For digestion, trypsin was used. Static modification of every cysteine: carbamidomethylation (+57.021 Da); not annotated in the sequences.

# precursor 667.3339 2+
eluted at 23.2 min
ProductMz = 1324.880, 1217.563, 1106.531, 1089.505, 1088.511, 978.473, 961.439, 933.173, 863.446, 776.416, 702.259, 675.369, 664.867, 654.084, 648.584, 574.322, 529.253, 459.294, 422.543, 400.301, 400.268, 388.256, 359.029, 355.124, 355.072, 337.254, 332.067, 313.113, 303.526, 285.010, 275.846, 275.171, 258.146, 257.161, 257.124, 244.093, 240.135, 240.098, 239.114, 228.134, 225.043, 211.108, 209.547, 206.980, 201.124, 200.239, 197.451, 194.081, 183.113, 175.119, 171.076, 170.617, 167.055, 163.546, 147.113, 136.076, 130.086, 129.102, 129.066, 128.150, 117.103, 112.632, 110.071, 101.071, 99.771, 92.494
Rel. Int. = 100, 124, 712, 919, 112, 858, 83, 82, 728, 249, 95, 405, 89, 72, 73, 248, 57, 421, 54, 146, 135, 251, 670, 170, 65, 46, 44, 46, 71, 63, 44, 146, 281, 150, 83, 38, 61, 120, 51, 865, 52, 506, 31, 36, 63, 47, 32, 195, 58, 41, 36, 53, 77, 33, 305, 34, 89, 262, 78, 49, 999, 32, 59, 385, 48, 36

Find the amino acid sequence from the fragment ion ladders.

Given a precursor m/z of 667.3339 and a charge of 2+, the neutral mass equals 1332.653 Da.

With water plus a proton (19.018) as the starting point, the y ladder from the C-terminus reads:
y1 147.113: +128.095 = K
y2 275.171: +128.058 = Q
y3 388.256: +113.085 = L/I
y4 459.294: +71.038 = A
y5 574.322: +115.028 = D
y6 675.369: +101.047 = T
y7 776.416: +101.047 = T
y8 863.446: +87.030 = S
y9 978.473: +115.027 = D
y10 1106.531: +128.058 = Q
Taking the last y ion from MH+ leaves 227.13 = tentatively A + R, or L/I + N, or Q + V, order unknown

Reading, N- to C-terminus: {227.13}QDSTTDALQK (unresolved stretches are given as masses). Mass does not tell L from I, so L stands for either.

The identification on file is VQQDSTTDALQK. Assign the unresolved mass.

VQ weighs 227.127, for the gap of 227.13.
The whole peptide comes to 1332.652 Da, against 1332.653 measured.

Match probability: 99%
Ion assignments:
147.11 y1
275.17 y2
388.26 y3
459.29 y4
574.32 y5
675.37 y6
776.42 y7
863.45 y8
978.47 y9
1106.53 y10
228.13 b2
129.10 y1-18
130.09 y1-17
257.16 y2-18
258.15 y2-17
961.44 y9-17
1088.51 y10-18
1089.51 y10-17
1217.56 y11-17
211.11 b2-17
244.09 int. QD
257.12 int. QQ
101.07 imm Q